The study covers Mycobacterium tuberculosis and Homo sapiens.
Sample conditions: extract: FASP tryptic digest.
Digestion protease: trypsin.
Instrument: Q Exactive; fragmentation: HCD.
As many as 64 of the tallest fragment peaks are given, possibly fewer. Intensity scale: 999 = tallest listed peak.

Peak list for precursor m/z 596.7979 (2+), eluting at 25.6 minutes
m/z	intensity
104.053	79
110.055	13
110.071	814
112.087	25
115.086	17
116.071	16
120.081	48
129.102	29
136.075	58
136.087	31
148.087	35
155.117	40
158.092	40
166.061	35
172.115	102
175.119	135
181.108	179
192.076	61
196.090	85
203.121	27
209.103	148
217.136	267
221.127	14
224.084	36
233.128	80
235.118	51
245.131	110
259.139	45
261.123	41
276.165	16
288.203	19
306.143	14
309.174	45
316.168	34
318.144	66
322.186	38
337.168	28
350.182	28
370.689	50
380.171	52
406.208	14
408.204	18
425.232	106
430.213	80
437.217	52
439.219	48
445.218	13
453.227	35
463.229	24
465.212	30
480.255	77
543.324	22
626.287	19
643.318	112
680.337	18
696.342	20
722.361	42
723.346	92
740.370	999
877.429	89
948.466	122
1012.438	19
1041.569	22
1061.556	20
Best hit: MLAHPYGFTR [secure, 99%]
PTMs: none; Theoretical neutral mass: 1191.5859 Da; Precursor mass error: -3.9 ppm; Explained intensity: 83%; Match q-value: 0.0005; Neutral mass: 1191.581 Da; Order not shown by the fragments: G7-F8
Assignments:
m/z 104.053: immonium M
m/z 110.071: immonium H
m/z 112.087: immonium R-17
m/z 120.081: immonium F
m/z 136.075: immonium Y
m/z 158.092: y1-17
m/z 175.119: y1
m/z 181.108: internal AH-28
m/z 209.103: internal AH
m/z 217.136: a2
m/z 233.128: internal PY-28
m/z 235.118: internal HP
m/z 245.131: b2
m/z 259.139: y2-17
m/z 261.123: internal PY
m/z 276.165: y2
m/z 306.143: internal GFT
m/z 316.168: b3
m/z 318.144: internal PYG
m/z 322.186: internal LAH
m/z 370.689: y6(2+)
m/z 406.208: y3-17
m/z 425.232: a4
m/z 430.213: y7-18(2+)
m/z 439.219: y7(2+)
m/z 453.227: b4
m/z 463.229: y4-17
m/z 465.212: internal PYGF
m/z 480.255: y4
m/z 626.287: y5-17
m/z 643.318: y5
m/z 722.361: y6-18
m/z 723.346: y6-17
m/z 740.370: y6
m/z 877.429: y7
m/z 948.466: y8
m/z 1061.556: y9